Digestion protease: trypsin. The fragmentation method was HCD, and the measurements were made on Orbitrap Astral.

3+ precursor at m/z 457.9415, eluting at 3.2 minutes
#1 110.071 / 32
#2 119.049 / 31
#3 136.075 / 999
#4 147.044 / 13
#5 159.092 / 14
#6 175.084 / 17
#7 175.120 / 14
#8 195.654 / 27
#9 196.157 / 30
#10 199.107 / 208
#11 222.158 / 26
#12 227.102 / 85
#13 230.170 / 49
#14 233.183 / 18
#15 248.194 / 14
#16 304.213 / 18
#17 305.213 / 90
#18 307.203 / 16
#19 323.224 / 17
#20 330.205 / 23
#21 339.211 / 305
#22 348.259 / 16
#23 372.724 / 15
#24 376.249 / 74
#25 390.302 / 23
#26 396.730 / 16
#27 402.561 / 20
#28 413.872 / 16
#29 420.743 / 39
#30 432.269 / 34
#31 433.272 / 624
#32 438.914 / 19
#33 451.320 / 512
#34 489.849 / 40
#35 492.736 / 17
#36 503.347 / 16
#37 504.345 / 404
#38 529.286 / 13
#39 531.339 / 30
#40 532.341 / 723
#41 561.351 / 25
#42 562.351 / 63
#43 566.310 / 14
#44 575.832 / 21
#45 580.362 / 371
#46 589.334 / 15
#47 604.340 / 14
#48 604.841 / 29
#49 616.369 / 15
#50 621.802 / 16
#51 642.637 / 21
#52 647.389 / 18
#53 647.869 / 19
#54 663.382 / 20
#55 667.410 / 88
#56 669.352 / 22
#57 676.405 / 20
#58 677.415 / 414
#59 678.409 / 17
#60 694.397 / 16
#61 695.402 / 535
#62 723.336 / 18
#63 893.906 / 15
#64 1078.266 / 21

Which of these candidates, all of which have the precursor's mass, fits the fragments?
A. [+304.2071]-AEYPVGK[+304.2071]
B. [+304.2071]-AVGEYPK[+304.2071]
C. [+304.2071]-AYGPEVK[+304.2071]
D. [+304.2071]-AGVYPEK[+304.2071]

Final answer: D, [+304.2071]-AGVYPEK[+304.2071].

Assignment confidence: near certain
Fragment assignments:
136.08 → imm. Y
199.11 → int PE-CO
227.10 → int PE
305.21 → whole tag
330.21 → y3-H2O++
339.21 → y3++
348.26 → a1
376.25 → b1
420.74 → y4++
433.27 → b2
451.32 → y1
504.35 → a3
532.34 → b3
562.35 → y2-H2O
580.36 → y2
667.41 → a4
677.42 → y3
695.40 → b4